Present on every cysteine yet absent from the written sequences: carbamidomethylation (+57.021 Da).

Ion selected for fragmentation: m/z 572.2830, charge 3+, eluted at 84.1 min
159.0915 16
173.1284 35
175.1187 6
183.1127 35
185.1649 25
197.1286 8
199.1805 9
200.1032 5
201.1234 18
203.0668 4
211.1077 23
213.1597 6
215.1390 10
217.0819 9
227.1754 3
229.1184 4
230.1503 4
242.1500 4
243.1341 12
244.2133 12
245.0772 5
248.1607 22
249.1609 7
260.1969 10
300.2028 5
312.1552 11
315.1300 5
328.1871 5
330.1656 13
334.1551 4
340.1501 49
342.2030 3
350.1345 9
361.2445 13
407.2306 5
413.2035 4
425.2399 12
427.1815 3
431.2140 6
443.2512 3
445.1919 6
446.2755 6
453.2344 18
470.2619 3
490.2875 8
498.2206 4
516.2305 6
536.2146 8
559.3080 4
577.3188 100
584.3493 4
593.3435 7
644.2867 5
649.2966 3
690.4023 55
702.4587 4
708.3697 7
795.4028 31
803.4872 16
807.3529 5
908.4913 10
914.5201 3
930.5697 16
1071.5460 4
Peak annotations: y2 +LK (260.1969) | y3 +W (446.2755) | y4 +F (593.3435) | y5 +D (708.3697) | y6 +S (795.4028) | y7 +I (908.4913) | y8 +Y (1071.5460) | b2 +SL (201.1234) | b3 +E (330.1656) | b4 +D (445.1919) | b5 +A (516.2305) | b6 +Q (644.2867) | b7 +Y (807.3529) | b2-H2O (183.1127) | b3-H2O (312.1552) | b4-H2O (427.1815) | b5-H2O (498.2206) | a2 (173.1284) | internal DAQ (315.1300) | internal SDF (350.1345) | internal SDFW (536.2146) | immonium W (159.0915)
Match: SLEDAQYISDFWLK, almost certain, 99%
Modifications: none
Chemical formula: C80H115N17O25
Calculated monoisotopic mass: 1713.8250 Da
Protein's organism: Entamoeba histolytica
Neutral mass: 1713.827 Da
Stretches of unproven order: S1-L2, L13-K14

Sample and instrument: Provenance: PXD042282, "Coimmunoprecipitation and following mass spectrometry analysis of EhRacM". organism=Entamoeba histolytica HM-1:IMSS. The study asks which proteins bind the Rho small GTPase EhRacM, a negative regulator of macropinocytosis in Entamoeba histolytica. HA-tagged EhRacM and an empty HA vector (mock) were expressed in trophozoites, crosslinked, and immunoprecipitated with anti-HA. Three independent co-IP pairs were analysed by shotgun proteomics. Recorded for this sample: strain: HM-1:IMSS; material: trophozoites; genotype: empty vector (pEhEx-HA mock); treatment: DSP crosslinking; medium: BIS medium; extract: anti-HA co-immunoprecipitation eluate. Peptides were produced with trypsin as the protease. Which instrument? Orbitrap Fusion Lumos.